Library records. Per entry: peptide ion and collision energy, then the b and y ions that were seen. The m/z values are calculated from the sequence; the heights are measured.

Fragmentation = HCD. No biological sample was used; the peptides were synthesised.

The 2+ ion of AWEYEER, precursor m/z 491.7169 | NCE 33
BEGIN PEAKS
• 175.119(377) <y1>
• 258.124(322) <b2>
• 304.162(274) <y2>
• 387.166(24) <b3>
• 433.204(82) <y3>
• 596.267(453) <y4>
• 725.310(1000) <y5>
• 911.389(50) <y6>
END PEAKS

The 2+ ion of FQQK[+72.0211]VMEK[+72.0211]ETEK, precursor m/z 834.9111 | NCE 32
BEGIN PEAKS
• 147.113(255) <y1>
• 276.134(1000) <b2>
• 377.203(119) <y3>
• 404.193(347) <b3>
• 506.246(141) <y4>
• 604.309(178) <b4>
• 697.348(77) <y10^2>
• 703.377(79) <b5>
• 706.362(329) <y5>
• 761.858(71) <b11^2>
• 966.445(896) <y7>
• 1065.513(646) <y8>
• 1265.629(193) <y9>
• 1393.667(94) <b10>
• 1393.688(94) <y10>
END PEAKS

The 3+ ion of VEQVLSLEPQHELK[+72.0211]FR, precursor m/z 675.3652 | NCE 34
BEGIN PEAKS
• 175.119(127) <y1>
• 229.118(320) <b2>
• 322.187(55) <y2>
• 357.177(454) <b3>
• 451.248(156) <y6^2>
• 456.245(63) <b4>
• 515.277(15) <y7^2>
• 522.303(83) <y3>
• 563.804(748) <y8^2>
• 628.325(53) <y9^2>
• 635.388(153) <y4>
• 684.867(84) <y10^2>
• 728.383(325) <y11^2>
• 764.430(224) <y5>
• 784.925(299) <y12^2>
• 834.459(114) <y13^2>
• 898.488(30) <b8>
• 898.489(30) <y14^2>
• 901.489(344) <y6>
• 963.010(8) <y15^2>
• 1029.548(79) <y7>
• 1126.600(1000) <y8>
• 1255.643(158) <y9>
• 1368.727(60) <y10>
• 1455.759(123) <y11>
• 1568.843(48) <y12>
END PEAKS

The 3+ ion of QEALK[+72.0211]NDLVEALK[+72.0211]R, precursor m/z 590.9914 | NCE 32
BEGIN PEAKS
• 175.119(152) <y1>
• 244.663(60) <y3^2>
• 258.108(55) <b2>
• 280.182(17) <y4^2>
• 321.676(39) <b5^2>
• 329.146(101) <b3>
• 344.703(8) <y5^2>
• 375.235(125) <y2>
• 378.698(14) <b6^2>
• 394.237(19) <y6^2>
• 436.211(126) <b7^2>
• 442.230(108) <b4>
• 488.319(215) <y3>
• 542.288(28) <b9^2>
• 559.356(364) <y4>
• 642.346(109) <b5>
• 665.372(13) <y10^2>
• 688.399(1000) <y5>
• 756.389(3) <b6>
• 787.467(537) <y6>
• 871.416(352) <b7>
• 900.551(57) <y7>
• 984.500(89) <b8>
• 1015.578(15) <y8>
• 1129.621(5) <y9>
• 1283.648(3) <b11>
END PEAKS

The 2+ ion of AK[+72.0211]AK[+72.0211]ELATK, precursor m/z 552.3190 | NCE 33
BEGIN PEAKS
• 147.113(102) <y1>
• 248.160(147) <y2>
• 272.160(535) <b2>
• 319.198(167) <y3>
• 343.198(109) <b3>
• 416.742(15) <y7^2>
• 432.282(160) <y4>
• 516.800(173) <y8^2>
• 543.314(70) <b4>
• 561.324(205) <y5>
• 672.356(26) <b5>
• 761.440(288) <y6>
• 785.440(17) <b6>
• 832.477(1000) <y7>
• 1032.594(33) <y8>
END PEAKS

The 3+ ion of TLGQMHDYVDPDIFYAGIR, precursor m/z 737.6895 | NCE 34
BEGIN PEAKS
• 175.119(1000) <y1>
• 215.139(253) <b2>
• 272.160(143) <b3>
• 288.203(158) <y2>
• 400.219(149) <b4>
• 579.325(186) <y5>
• 783.345(372) <b7>
• 946.409(181) <b8>
END PEAKS

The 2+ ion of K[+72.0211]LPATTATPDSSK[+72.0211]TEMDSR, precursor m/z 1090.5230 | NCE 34
BEGIN PEAKS
• 175.119(188) <y1>
• 262.151(436) <y2>
• 1112.489(345) <y9>
• 1324.568(1000) <y11>
• 1425.616(313) <y12>
• 1496.653(234) <y13>
END PEAKS

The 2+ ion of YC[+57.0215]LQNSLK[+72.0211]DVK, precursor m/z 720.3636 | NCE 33
BEGIN PEAKS
• 147.113(627) <y1>
• 246.181(267) <y2>
• 361.208(182) <y3>
• 561.324(393) <y4>
• 674.408(229) <y5>
• 761.440(333) <y6>
• 875.483(735) <y7>
• 1003.542(555) <y8>
• 1116.626(1000) <y9>
END PEAKS

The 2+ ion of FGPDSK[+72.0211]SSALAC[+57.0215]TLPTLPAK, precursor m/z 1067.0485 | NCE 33
BEGIN PEAKS
• 147.113(174) <y1>
• 218.150(120) <y2>
• 315.203(1000) <y3>
• 417.177(116) <b4>
• 428.287(175) <y4>
• 626.387(831) <y6>
• 739.471(93) <y7>
• 840.519(74) <y8>
• 949.426(64) <b9>
END PEAKS

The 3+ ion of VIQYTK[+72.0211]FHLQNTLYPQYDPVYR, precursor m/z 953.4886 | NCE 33
BEGIN PEAKS
• 175.119(104) <y1>
• 213.160(123) <b2>
• 338.182(36) <y2>
• 341.218(146) <b3>
• 519.256(222) <y8^2>
• 534.303(1000) <y4>
• 649.330(129) <y5>
• 773.407(65) <b12^2>
• 812.394(162) <y6>
• 940.452(112) <y7>
• 953.976(51) <y15^2>
• 1037.505(979) <y8>
• 1089.573(40) <b8>
• 1178.092(56) <y18^2>
• 1200.568(227) <y9>
• 1259.624(58) <y19^2>
• 1313.652(69) <y10>
• 1444.758(36) <b11>
• 1528.743(42) <y12>
• 1656.802(58) <y13>
END PEAKS

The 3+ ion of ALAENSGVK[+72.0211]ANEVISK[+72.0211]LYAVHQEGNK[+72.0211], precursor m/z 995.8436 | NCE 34
BEGIN PEAKS
• 110.071(440) <y1^2>
• 185.128(1000) <b2>
• 256.166(475) <b3>
• 385.208(169) <b4>
• 519.241(236) <y4>
• 647.299(198) <y5>
• 742.373(180) <b8>
• 784.358(762) <y6>
• 883.427(309) <y7>
• 954.464(633) <y8>
• 1117.527(768) <y9>
• 1230.611(414) <y10>
• 1298.666(144) <b23^2>
• 1517.759(693) <y12>
• 1630.844(285) <y13>
END PEAKS

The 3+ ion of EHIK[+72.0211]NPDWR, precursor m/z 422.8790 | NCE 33
BEGIN PEAKS
• 175.119(165) <y1>
• 267.109(427) <b2>
• 287.143(239) <y4^2>
• 290.658(6) <b4^2>
• 347.680(3) <b5^2>
• 361.198(1000) <y2>
• 380.193(251) <b3>
• 476.225(234) <y3>
• 573.278(220) <y4>
• 580.309(102) <b4>
• 687.321(15) <y5>
• 694.352(27) <b5>
END PEAKS

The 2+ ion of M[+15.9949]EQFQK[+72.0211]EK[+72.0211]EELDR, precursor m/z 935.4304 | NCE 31
BEGIN PEAKS
• 175.119(725) <y1>
• 277.085(553) <b2>
• 290.146(175) <y2>
• 403.230(203) <y3>
• 405.144(876) <b3>
• 532.273(367) <y4>
• 552.212(206) <b4>
• 595.799(183) <y8^2>
• 659.828(194) <y9^2>
• 661.315(463) <y5>
• 680.271(71) <b5>
• 733.362(88) <y10^2>
• 848.375(14) <b12^2>
• 861.431(684) <y6>
• 880.387(61) <b6>
• 990.474(1000) <y7>
• 1009.430(12) <b7>
• 1190.590(943) <y8>
• 1318.649(604) <y9>
• 1338.588(52) <b9>
• 1465.717(533) <y10>
• 1467.631(29) <b10>
• 1593.776(128) <y11>
END PEAKS